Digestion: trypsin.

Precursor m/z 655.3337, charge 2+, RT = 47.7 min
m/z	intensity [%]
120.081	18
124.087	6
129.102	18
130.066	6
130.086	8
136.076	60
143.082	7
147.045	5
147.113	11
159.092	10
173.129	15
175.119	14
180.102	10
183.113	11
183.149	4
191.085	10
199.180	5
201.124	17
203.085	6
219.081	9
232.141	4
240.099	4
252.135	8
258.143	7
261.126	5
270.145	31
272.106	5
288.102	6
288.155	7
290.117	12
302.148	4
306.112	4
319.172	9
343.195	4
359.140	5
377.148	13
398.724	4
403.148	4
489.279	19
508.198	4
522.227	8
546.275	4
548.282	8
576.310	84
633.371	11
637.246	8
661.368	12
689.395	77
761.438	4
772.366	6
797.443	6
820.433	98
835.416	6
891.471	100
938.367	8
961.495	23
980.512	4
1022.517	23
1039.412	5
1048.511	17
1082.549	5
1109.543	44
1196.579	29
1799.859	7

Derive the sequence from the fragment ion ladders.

Neutral mass 1308.653 Da (precursor m/z 655.3337, 2+).

Starting from water plus a proton (19.018), the y series reads from the C-terminus:
y1 175.119: +156.101 = R
y2 232.141: +57.022 = G
y3 319.172: +87.031 = S
y5 489.279: +170.107 = perhaps A + V, or G + L/I (order unknown)
y6 576.310: +87.031 = S
y7 689.395: +113.085 = L/I
y8 820.433: +131.038 = M
y9 891.471: +71.038 = A
y10 1022.517: +131.046 = M
y11 1109.543: +87.026 = S
y12 1196.579: +87.036 = S
MH+ exceeds the last y ion by 113.08, corresponding to L/I

b-ion ladder, read starting at the N-terminus, from a single proton (1.007):
b2 201.124: +200.117 = perhaps L/I + S, or T + V (order unknown)
b3 288.155: +87.031 = S

Putting the steps together: LSSMAMLS[170.107 Da]SGR. This is not a full sequence. Each L may be isoleucine.

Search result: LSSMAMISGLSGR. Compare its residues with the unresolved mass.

- GL: calculated 170.106, observed 170.107
Total: 1308.653 Da calculated, 1308.653 Da from the precursor.

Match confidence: very high
Fragment ions: a2 173.129, y1 175.119, b2-H2O 183.113, int SM-CO 191.085, b2 201.124, int MA 203.085, int SM 219.081, y2 232.141, int ISG 258.143, b3-H2O 270.145, int SMA-H2O 272.106, int SSM-H2O 288.102, b3 288.155, int SMA 290.117, y3-NH3 302.148, int SSM 306.112, y3 319.172, int SSMA 377.148, y5 489.279, y11-H2O²⁺ 546.275, y6 576.310, y7 689.395, y8 820.433, y9 891.471, y10 1022.517, y11 1109.543, y12 1196.579